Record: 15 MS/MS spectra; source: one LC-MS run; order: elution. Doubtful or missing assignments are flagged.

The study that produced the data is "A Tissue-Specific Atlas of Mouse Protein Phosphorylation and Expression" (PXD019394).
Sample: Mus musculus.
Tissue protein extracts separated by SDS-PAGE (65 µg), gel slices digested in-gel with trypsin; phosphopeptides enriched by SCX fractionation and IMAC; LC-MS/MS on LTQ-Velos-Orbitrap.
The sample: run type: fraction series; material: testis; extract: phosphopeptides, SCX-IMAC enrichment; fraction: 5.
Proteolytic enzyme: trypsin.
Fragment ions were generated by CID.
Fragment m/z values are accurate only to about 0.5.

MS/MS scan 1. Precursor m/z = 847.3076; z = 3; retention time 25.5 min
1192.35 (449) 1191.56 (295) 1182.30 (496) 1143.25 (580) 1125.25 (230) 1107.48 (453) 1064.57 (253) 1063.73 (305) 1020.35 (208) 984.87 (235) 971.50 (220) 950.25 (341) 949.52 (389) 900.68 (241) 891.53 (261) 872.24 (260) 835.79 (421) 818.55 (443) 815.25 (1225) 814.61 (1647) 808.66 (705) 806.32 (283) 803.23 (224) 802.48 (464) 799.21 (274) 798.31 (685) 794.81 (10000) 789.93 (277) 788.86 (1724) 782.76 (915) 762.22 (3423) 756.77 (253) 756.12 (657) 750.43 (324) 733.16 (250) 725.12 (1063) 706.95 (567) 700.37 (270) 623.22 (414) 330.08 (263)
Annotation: [(623.22, "y10^2"), (949.52, "y16^2"), (1020.35, "y18^2"), (1107.48, "y20^2"), (1191.56, "y22^2"), (794.81, "y22^3"), (700.37, "b9"), (815.25, "b10"), (750.43, "y13-H3PO4^2"), (971.50, "y18-H3PO4^2"), (788.86, "y22-H2O^3"), (762.22, "y21^3 or y22-H3PO4^3")]
Ranking:
1) SAPASSAAGDQHSQGS(ph)C(cam)SSDS(ph)TER | less likely, 10%
2) SAPASSAAGDQHSQGSC(cam)SS(ph)DS(ph)TER | less likely, 10%
3) SAPASSAAGDQHSQGS(ph)C(cam)SS(ph)DSTER | less likely, 10%
4) SAPASSAAGDQHSQGS(ph)C(cam)S(ph)SDSTER | less likely, 5%

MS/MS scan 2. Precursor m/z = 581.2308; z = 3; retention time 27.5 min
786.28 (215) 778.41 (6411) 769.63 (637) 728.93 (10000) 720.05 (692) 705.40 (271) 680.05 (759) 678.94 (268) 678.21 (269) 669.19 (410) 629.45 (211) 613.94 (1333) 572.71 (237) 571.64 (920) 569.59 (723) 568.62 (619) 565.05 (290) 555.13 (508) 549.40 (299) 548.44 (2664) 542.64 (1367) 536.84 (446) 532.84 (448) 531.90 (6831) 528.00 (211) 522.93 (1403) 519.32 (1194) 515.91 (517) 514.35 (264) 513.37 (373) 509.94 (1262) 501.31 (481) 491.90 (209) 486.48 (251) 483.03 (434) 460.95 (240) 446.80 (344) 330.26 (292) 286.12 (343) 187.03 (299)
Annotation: [(613.94, "y11^2"), (678.21, "y12^2"), (728.93, "y13^2"), (778.41, "y14^2"), (286.12, "b3"), (519.32, "y14^3 or y9-H2O^2"), (548.44, "precursor-H3PO4^3")]
Ranking:
1) DAVTEGNHS(ph)PVSS(ph)PGK | more likely than not, 80%
2) DAVTEGNHS(ph)PVS(ph)SPGK | less likely, 15%

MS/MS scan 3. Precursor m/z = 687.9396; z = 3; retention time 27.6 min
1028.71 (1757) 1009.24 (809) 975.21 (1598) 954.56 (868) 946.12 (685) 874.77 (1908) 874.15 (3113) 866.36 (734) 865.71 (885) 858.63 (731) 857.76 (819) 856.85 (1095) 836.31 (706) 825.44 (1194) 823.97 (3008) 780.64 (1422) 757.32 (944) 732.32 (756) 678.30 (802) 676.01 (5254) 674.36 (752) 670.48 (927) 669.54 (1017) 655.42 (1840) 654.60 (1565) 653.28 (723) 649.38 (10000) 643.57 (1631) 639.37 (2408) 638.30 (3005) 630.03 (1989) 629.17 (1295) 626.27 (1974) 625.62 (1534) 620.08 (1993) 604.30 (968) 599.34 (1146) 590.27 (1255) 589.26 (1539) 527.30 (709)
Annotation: [(599.34, "y5"), (757.32, "y7"), (527.30, "y10^2"), (626.27, "b5"), (1009.24, "b8"), (589.26, "b10^2"), (653.28, "b11^2"), (604.30, "b11-H3PO4^2"), (780.64, "b15-H3PO4^2 or b14^2"), (655.42, "precursor-H3PO4^3")]
Ranking:
1) KSS(ph)QDSDT(ph)PAQASPPEEK | less likely, 20%
2) KSSQDS(ph)DT(ph)PAQASPPEEK | less likely, 20%
3) KS(ph)SQDSDT(ph)PAQASPPEEK | less likely, 15%
4) KSS(ph)QDS(ph)DTPAQASPPEEK | less likely, 15%

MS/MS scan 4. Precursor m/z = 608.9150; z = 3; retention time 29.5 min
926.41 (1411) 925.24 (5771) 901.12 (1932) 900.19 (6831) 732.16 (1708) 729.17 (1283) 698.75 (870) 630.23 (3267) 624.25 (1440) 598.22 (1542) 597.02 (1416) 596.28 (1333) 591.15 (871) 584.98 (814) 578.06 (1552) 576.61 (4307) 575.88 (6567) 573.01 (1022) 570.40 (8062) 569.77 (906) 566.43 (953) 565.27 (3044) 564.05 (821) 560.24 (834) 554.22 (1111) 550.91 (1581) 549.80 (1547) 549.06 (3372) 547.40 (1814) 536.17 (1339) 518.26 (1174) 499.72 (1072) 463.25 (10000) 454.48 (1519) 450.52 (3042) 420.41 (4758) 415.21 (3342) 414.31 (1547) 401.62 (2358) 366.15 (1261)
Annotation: [(630.23, "y5"), (729.17, "y6"), (925.24, "y8"), (547.40, "y10^2"), (575.88, "y11^2"), (624.25, "y12^2"), (578.06, "b5"), (732.16, "b7"), (415.21, "b8^2"), (900.19, "b9"), (598.22, "b12^2"), (698.75, "b14^2"), (401.62, "b9-H3PO4^2"), (450.52, "b9^2 or b10-H3PO4^2"), (463.25, "y8^2 or b4"), (549.06, "b11^2 or b12-H3PO4^2"), (576.61, "precursor-H3PO4^3"), (901.12, "b9 M+1"), (926.41, "y8 M+1")]
Ranking:
1) HS(ph)ASDPGPAPVVNSSS(ph)R | less likely, 30%
2) HS(ph)ASDPGPAPVVNSS(ph)SR | less likely, 30%
3) HS(ph)ASDPGPAPVVNS(ph)SSR | less likely, 10%
4) HSAS(ph)DPGPAPVVNSSS(ph)R | less likely, 10%

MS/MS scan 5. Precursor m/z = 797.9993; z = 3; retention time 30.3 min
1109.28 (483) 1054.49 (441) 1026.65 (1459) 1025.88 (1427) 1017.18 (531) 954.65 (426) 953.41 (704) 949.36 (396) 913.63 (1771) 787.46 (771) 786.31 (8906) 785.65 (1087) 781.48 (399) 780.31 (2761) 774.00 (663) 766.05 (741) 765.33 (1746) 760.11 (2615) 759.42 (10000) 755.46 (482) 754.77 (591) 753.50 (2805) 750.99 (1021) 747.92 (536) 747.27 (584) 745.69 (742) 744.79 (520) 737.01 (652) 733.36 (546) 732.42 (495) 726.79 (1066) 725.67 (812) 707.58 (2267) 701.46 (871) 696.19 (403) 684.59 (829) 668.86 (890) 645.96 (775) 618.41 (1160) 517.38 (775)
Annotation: [(517.38, "y4"), (618.41, "y5"), (786.31, "y7"), (953.41, "y8"), (1054.49, "y9"), (759.42, "y14^2"), (913.63, "y18^2"), (1025.88, "y21^2"), (684.59, "y21^3"), (754.77, "b17-H3PO4^2"), (765.33, "precursor-H3PO4^3"), (787.46, "y7 M+1")]
Ranking:
1) SSS(ph)PGAGGGHSTSTSTS(ph)PATTLQR | about even, 40%
2) S(ph)SSPGAGGGHSTSTSTS(ph)PATTLQR | less likely, 15%
3) SS(ph)SPGAGGGHSTSTSTS(ph)PATTLQR | less likely, 10%

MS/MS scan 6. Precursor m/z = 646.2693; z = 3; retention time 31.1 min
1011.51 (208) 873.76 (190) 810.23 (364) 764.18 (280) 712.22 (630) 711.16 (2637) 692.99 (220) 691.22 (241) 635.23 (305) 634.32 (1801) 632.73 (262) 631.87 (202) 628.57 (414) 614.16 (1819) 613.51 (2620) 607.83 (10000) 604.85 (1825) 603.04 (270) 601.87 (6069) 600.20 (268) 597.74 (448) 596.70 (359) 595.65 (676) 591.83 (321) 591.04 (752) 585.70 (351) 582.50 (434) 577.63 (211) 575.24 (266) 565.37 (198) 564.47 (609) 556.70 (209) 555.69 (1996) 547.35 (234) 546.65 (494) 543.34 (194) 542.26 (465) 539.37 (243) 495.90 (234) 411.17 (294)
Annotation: [(711.16, "y6"), (810.23, "y7"), (631.87, "y11^2"), (542.26, "y5-H3PO4"), (604.85, "b11-H2O^2"), (600.20, "b12-H3PO4^2"), (543.34, "y5-H3PO4 M+1")]
Ranking:
1) AAMHTYSS(ph)PTVATQS(ph)PK | about even, 55%
2) AAMHTYS(ph)SPTVATQS(ph)PK | less likely, 20%
3) AAMHTYSS(ph)PTVAT(ph)QSPK | less likely, 5%

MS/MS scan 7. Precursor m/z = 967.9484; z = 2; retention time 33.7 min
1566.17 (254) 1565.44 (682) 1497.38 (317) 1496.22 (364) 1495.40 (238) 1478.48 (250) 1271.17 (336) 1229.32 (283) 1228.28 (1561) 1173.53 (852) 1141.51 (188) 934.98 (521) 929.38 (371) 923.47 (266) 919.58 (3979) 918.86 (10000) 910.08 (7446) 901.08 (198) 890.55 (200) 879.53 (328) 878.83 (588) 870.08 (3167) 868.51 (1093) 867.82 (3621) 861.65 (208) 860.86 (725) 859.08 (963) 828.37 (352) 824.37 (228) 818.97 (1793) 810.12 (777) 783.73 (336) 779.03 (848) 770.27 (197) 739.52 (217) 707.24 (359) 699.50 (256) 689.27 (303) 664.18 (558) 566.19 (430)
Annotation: [(664.18, "y6"), (1228.28, "y11"), (1495.40, "y14"), (867.82, "y17^2"), (707.24, "b8"), (901.08, "y8-NH3"), (859.08, "y17-H2O^2"), (868.51, "y18-H3PO4^2"), (689.27, "b8-H2O"), (1173.53, "b13-H3PO4"), (1565.44, "b17-H3PO4"), (818.97, "y17-H3PO4^2 or y16^2"), (918.86, "precursor-H3PO4^2"), (1229.32, "y11 M+1")]
Ranking:
1) TVPAAGPLPGRSS(ph)PAGS(ph)PR | more likely than not, 80%
2) TVPAAGPLPGRS(ph)SPAGS(ph)PR | less likely, 15%

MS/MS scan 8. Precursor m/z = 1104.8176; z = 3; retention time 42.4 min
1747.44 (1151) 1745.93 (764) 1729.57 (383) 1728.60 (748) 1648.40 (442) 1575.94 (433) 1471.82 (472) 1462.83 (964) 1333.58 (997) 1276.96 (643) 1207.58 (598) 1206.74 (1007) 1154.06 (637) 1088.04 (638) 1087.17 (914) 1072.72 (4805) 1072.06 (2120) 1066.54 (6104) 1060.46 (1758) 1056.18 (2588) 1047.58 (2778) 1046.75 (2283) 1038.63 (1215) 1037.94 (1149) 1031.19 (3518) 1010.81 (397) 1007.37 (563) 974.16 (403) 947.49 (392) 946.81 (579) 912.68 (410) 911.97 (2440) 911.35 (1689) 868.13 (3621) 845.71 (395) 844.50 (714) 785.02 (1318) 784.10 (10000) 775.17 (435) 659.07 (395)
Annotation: [(844.50, "y7"), (784.10, "y15^2"), (868.13, "y17^2"), (911.97, "y18^2"), (946.81, "y19^2"), (1031.19, "y21^2"), (1206.74, "y24^2"), (1333.58, "y26^2"), (1728.60, "b17-H2O"), (1072.06, "precursor-H3PO4^3")]
Ranking:
1) GNLSC(cam)DSS(ph)PSS(ph)PAASPAPPGPSSEAPRPLFSK | about even, 45%
2) GNLSC(cam)DS(ph)SPSS(ph)PAASPAPPGPSSEAPRPLFSK | less likely, 10%
3) GNLSC(cam)DSS(ph)PS(ph)SPAASPAPPGPSSEAPRPLFSK | less likely, 10%
4) GNLS(ph)C(cam)DSSPSS(ph)PAASPAPPGPSSEAPRPLFSK | less likely, 5%

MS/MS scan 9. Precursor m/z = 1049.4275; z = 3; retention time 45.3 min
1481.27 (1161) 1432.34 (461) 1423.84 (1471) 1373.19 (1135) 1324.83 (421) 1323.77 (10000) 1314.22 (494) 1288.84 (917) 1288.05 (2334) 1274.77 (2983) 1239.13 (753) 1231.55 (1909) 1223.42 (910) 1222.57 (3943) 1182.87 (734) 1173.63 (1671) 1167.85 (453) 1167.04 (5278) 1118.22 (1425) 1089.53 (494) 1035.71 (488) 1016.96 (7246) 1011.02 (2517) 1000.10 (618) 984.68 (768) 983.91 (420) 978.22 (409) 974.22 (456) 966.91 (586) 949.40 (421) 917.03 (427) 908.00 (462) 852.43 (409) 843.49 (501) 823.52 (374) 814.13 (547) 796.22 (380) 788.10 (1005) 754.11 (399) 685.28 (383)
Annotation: [(788.10, "y13^2"), (852.43, "y14^2"), (1167.04, "y19^2"), (1231.55, "y20^2"), (1288.05, "y21^2"), (1323.77, "y22^2"), (1423.84, "y24^2"), (1481.27, "y25^2"), (685.28, "b7"), (908.00, "y15-H2O^2"), (1089.53, "y18-H3PO4^2"), (1118.22, "y19-H3PO4^2"), (1222.57, "y20-H2O^2"), (1239.13, "y21-H3PO4^2"), (1274.77, "y22-H3PO4^2"), (1432.34, "y25-H3PO4^2"), (1373.19, "y23^2 or b25-H3PO4^2"), (1016.96, "precursor-H3PO4^3")]
Ranking:
1) GQDTVAIEGFT(ph)DEENIES(ph)GGEGQYRER | about even, 60%
2) GQDTVAIEGFT(ph)DEENIESGGEGQY(ph)RER | less likely, 30%

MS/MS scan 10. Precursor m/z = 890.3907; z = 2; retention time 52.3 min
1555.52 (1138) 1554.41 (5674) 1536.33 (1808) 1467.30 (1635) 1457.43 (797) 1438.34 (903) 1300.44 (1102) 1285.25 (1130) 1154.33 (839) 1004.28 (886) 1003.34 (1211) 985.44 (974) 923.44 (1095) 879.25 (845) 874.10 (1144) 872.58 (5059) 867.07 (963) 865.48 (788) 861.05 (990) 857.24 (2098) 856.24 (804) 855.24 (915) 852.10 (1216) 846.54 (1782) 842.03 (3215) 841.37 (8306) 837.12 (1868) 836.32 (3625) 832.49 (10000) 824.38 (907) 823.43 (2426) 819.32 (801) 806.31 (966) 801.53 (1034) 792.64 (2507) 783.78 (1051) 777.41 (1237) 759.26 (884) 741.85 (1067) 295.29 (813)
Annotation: [(836.32, "y8"), (1003.34, "y9"), (1300.44, "y12"), (1467.30, "y13"), (1554.41, "y14"), (1154.33, "b10"), (1285.25, "b11"), (819.32, "y8-NH3"), (759.26, "b7-H2O"), (777.41, "b7 or y15-H3PO4^2"), (841.37, "precursor-H3PO4^2"), (837.12, "y8 M+1"), (1004.28, "y9 M+1"), (1555.52, "y14 M+1")]
Ranking:
1) KPSS(ph)PSLS(ph)PLMGFGSK | about even, 55%
2) KPS(ph)SPSLS(ph)PLMGFGSK | less likely, 25%

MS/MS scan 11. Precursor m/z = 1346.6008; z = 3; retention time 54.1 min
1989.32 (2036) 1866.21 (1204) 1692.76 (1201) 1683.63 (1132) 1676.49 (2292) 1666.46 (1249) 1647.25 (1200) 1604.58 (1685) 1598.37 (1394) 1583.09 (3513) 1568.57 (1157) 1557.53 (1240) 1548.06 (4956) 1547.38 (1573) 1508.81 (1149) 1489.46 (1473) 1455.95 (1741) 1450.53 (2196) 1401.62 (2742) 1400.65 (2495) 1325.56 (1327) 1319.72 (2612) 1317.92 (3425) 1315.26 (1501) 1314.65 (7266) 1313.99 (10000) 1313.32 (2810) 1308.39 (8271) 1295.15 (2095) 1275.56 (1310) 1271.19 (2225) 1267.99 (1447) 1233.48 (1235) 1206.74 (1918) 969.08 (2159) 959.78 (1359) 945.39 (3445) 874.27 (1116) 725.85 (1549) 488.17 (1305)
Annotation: [(488.17, "y4"), (1450.53, "y13"), (725.85, "y13^2"), (1676.49, "y15"), (1206.74, "y22^2"), (1271.19, "y23^2"), (1319.72, "y24^2"), (1547.38, "y29^2"), (1583.09, "y30^2"), (874.27, "b9"), (945.39, "b10"), (1313.32, "b14"), (1400.65, "b15"), (1692.76, "b34^2"), (1455.95, "b29-H2O^2 or b29-NH3^2"), (1548.06, "b31-H2O^2 or b31-NH3^2"), (1683.63, "b34-H2O^2 or b34-NH3^2"), (1313.99, "precursor-H3PO4^3"), (1401.62, "b15 M+1")]
Ranking:
1) HSSFADTGAAPSALSPES(ph)PVLATSPEPWGPSLSAS(ph)PESR | less likely, 25%
2) HSSFADTGAAPSALSPES(ph)PVLATSPEPWGPSLS(ph)ASPESR | less likely, 25%
3) HSSFADTGAAPSALSPES(ph)PVLATSPEPWGPS(ph)LSASPESR | less likely, 10%
4) HSSFADTGAAPSALSPESPVLATS(ph)PEPWGPSLSAS(ph)PESR | less likely, 10%

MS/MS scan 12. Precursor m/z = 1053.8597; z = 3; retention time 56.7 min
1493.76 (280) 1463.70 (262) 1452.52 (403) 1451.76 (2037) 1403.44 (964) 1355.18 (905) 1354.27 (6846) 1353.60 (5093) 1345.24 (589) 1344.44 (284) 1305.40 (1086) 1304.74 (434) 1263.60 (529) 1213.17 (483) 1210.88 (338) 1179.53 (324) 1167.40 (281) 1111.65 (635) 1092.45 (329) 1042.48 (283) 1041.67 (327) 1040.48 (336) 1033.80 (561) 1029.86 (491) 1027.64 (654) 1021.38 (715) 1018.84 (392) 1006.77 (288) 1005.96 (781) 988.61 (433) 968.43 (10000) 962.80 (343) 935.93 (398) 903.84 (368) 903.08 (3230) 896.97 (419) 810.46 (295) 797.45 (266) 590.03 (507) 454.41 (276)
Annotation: [(590.03, "y10^2"), (988.61, "y17^2"), (1305.40, "y24^2"), (1353.60, "y25^2"), (1403.44, "y26^2"), (1451.76, "y27^2"), (968.43, "y27^3"), (1005.96, "y28^3"), (454.41, "b5"), (1304.74, "y25-H3PO4^2")]
Ranking:
1) SGLPVPSTSISSATAEDDVS(ph)PKMNLPLPLR | about even, 60%
2) SGLPVPSTSISSAT(ph)AEDDVSPKMNLPLPLR | less likely, 5%
3) SGLPVPSTSIS(ph)SATAEDDVSPKMNLPLPLR | less likely, 5%
4) SGLPVPSTS(ph)ISSATAEDDVSPKMNLPLPLR | less likely, 5%

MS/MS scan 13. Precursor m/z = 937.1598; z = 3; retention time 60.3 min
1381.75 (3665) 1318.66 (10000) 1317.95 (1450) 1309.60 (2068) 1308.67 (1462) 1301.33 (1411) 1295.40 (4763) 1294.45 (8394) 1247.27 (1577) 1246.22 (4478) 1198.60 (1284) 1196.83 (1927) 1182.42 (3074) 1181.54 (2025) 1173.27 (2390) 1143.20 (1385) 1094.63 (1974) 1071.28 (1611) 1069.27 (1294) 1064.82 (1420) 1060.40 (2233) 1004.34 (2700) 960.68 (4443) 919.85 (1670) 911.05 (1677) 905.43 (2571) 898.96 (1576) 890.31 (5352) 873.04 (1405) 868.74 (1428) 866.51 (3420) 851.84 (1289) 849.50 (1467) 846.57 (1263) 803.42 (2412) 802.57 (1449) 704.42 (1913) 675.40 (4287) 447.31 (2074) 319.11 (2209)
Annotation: [(319.11, "y3"), (447.31, "y4"), (675.40, "y6"), (803.42, "y7"), (890.31, "y8"), (1060.40, "y10"), (1094.63, "b10"), (1181.54, "b11"), (1294.45, "b12"), (1381.75, "b13"), (911.05, "b18^2"), (960.68, "b19^2"), (1004.34, "b20^2"), (1182.42, "b23^2"), (1246.22, "b24^2"), (1318.66, "b26^2"), (849.50, "y17-H2O^2"), (866.51, "b17-H2O^2"), (1173.27, "b23-H2O^2"), (1295.40, "b12 M+1")]
Ranking:
1) LPTPQLSLEDSISPLSAAVSQDIQGSR | highly likely, 90%
Molecular formula: C120H201N33O44 | Matched intensity: 70% | Order not fixed by the main ion series: L1-D10, P14-A17, D22-I23, G25-S26

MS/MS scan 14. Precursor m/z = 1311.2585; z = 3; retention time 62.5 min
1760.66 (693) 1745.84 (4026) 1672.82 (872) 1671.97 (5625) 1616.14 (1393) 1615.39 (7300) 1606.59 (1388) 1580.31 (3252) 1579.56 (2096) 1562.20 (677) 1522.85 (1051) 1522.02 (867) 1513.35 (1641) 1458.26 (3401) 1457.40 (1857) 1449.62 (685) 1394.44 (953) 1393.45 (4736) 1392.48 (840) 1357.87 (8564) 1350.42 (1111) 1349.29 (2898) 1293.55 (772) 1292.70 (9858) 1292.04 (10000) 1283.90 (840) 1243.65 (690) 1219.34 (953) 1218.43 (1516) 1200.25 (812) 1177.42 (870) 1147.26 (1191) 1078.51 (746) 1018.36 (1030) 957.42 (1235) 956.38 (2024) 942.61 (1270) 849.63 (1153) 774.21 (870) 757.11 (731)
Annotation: [(956.38, "y9"), (1293.55, "y11"), (942.61, "y17^2"), (1292.04, "y24^2"), (1357.87, "y25^2"), (1393.45, "y26^2"), (1457.40, "y27^2"), (1522.02, "y28^2"), (1579.56, "y29^2"), (1615.39, "y30^2"), (1671.97, "y31^2"), (774.21, "b7"), (1018.36, "b9"), (1147.26, "b10"), (1218.43, "b11"), (1449.62, "y27-NH3^2"), (1513.35, "y28-H2O^2"), (1760.66, "b16-NH3"), (957.42, "y9 M+1"), (1219.34, "b11 M+1")]
Ranking:
1) DQAQFLADEEAMPALFSALSVSSTERT(ph)PPSSSEQPK | less likely, 30%
2) DQAQFLADEEAMPALFSALSVSS(ph)TERTPPSSSEQPK | less likely, 15%
3) DQAQFLADEEAMPALFSALSVS(ph)STERTPPSSSEQPK | less likely, 15%
4) DQAQFLADEEAMPALFSALS(ph)VSSTERTPPSSSEQPK | less likely, 10%

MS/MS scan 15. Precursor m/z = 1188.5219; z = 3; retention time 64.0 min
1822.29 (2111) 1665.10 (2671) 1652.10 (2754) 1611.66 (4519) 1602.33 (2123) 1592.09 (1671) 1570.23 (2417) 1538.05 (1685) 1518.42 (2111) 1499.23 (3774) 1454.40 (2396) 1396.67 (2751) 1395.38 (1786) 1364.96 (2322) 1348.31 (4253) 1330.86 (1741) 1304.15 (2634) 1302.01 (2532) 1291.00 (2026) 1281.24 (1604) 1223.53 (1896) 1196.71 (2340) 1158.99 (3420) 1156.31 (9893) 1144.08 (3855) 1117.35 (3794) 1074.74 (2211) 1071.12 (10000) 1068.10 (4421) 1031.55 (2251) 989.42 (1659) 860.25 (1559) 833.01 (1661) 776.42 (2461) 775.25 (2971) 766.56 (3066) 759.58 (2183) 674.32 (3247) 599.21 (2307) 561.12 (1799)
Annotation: [(561.12, "y5"), (674.32, "y6"), (775.25, "y7"), (1074.74, "y10"), (1330.86, "b25^2"), (1395.38, "b26^2"), (1602.33, "b30^2"), (1158.99, "y22-H3PO4^2"), (1196.71, "b23-H3PO4^2"), (1396.67, "b27-H3PO4^2"), (1156.31, "precursor-H3PO4^3")]
Ranking:
1) GS(ph)INGYHVNGAINDAESVDS(ph)LSEGLETLSIDAR | less likely, 20%
2) GS(ph)INGYHVNGAINDAES(ph)VDSLSEGLETLSIDAR | less likely, 20%
3) GS(ph)INGYHVNGAINDAESVDSLS(ph)EGLETLSIDAR | less likely, 15%
4) GSINGYHVNGAINDAES(ph)VDS(ph)LSEGLETLSIDAR | less likely, 10%